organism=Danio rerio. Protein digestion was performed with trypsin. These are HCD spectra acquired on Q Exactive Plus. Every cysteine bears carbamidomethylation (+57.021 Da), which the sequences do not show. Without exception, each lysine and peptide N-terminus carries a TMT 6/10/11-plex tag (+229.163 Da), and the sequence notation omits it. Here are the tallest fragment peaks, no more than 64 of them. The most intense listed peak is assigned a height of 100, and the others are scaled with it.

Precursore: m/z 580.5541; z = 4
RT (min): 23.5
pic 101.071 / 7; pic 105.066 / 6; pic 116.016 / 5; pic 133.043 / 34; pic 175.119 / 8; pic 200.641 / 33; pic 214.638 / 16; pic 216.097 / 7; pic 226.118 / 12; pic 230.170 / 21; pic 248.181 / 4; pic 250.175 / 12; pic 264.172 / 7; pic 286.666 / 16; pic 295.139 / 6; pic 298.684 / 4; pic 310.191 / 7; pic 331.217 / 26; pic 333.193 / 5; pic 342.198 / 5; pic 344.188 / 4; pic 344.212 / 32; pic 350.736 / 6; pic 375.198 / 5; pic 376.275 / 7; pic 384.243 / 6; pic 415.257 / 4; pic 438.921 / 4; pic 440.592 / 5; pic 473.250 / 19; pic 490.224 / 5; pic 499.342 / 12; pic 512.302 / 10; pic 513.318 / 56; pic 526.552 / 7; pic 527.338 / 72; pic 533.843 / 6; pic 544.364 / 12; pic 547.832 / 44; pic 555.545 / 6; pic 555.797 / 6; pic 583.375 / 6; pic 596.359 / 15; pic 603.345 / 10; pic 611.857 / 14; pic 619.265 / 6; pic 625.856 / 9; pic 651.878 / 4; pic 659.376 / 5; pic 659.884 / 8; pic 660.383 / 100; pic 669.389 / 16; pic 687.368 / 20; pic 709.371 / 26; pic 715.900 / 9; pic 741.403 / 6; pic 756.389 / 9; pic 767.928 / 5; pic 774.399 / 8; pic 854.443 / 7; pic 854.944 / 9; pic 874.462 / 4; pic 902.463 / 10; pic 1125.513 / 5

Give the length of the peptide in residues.
Peptide length = 16 residues.

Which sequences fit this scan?
TPVCSQPQS[+79.9663]PVERPAK
Confidence in the match: 0.99

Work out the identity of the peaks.
mz,ion
101.07,immonium Q
133.04,immonium C(cam)
216.10,int. SQ
226.12,int. QP
230.17,tag ion
264.17,y3-17^2
331.22,b1
350.74,y4^2
376.28,y1
415.26,y5^2
473.25,y10^3
499.34,a3
513.32,y7^2
527.34,b3
544.36,y3
547.83,y8-98^2
611.86,y9-98^2
659.38,a4
660.38,y10-98^2
687.37,b4
709.37,y10^2
756.39,b5-18
767.93,y12-98^2
774.40,b5
874.46,a6
902.46,b6

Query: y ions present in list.
y1, y3, y4, y5, y7 and y10.